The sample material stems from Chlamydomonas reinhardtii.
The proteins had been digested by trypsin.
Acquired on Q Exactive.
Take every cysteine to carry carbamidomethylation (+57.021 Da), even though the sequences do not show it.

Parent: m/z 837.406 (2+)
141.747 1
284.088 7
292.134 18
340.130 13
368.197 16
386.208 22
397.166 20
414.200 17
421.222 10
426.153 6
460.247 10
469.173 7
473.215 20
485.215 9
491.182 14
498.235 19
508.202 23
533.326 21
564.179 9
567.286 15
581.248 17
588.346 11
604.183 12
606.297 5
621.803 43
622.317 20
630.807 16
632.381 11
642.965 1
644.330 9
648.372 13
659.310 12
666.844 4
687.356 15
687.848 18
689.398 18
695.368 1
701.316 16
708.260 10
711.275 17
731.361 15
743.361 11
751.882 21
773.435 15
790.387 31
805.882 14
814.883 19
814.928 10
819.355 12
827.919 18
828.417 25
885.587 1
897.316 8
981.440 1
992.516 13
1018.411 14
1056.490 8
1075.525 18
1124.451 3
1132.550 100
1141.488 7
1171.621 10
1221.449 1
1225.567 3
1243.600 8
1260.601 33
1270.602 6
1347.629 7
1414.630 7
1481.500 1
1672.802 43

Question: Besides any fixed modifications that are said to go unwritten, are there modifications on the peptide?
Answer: Nope.

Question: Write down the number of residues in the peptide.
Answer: 15 amino acid residues.

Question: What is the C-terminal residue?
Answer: Lysine (K)

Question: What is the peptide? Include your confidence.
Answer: GNELQGPCEGVLCIK
Match probability: 0.99

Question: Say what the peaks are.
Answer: 1132.550 -> y10, 621.803 -> y11-H2O²⁺, 1260.601 -> y11, 751.882 -> y13²⁺, 397.166 -> b4-NH3, 689.398 -> y6, 1075.525 -> y9, 414.200 -> b4, 630.807 -> y11²⁺, 687.356 -> y12²⁺, 632.381 -> y5, 743.361 -> y13-NH3²⁺, 1243.600 -> y11-NH3, 284.088 -> b3-NH3, 1414.630 -> b13, 1141.488 -> b11, 1124.451 -> b11-NH3

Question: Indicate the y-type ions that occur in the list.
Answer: y5, y6, y9, y10, y11, y12 and y13.

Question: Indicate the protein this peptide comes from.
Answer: Acetyl-coenzyme A synthetase (CHLRE_01g071662v5, A0A2K3E8I5), residues 437 to 451.

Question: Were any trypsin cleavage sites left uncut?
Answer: No missed cleavages.

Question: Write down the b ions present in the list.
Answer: b4, b11 and b13.